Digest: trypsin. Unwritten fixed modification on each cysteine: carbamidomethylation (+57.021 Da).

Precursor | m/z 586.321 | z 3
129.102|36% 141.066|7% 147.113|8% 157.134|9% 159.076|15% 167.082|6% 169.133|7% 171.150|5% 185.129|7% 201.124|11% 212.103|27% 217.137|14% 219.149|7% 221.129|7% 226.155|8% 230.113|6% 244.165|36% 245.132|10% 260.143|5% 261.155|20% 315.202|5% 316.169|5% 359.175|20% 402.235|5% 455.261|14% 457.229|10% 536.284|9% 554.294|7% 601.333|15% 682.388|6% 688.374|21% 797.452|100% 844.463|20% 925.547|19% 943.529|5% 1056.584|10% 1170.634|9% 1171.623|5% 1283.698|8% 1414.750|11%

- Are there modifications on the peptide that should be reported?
  Nope.

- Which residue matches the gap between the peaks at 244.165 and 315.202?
  The observed gap, 71.037, agrees with the residue mass of alanine (A), 71.037.

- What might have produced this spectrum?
  ASALMLNMKPVAQSAPK 0.99

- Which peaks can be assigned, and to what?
  129.102,y1-H2O
141.066,b2-H2O
147.113,y1
157.134,internal-AL-CO
159.076,b2
185.129,internal-AL
212.103,b3-H2O
217.137,internal-LM-CO
226.155,y2-H2O
230.113,b3
244.165,y2
245.132,internal-LM
260.143,internal-MK
315.202,y3
316.169,internal-ALM
359.175,internal-MLN
402.235,y4
554.294,internal-PVAQSA
601.333,y6
682.388,y7-H2O
797.452,y8
925.547,y9
1056.584,y10
1170.634,y11
1414.750,y13

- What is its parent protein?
  Large ribosomal subunit protein eL28 (G4VSC8), residues 114 to 130.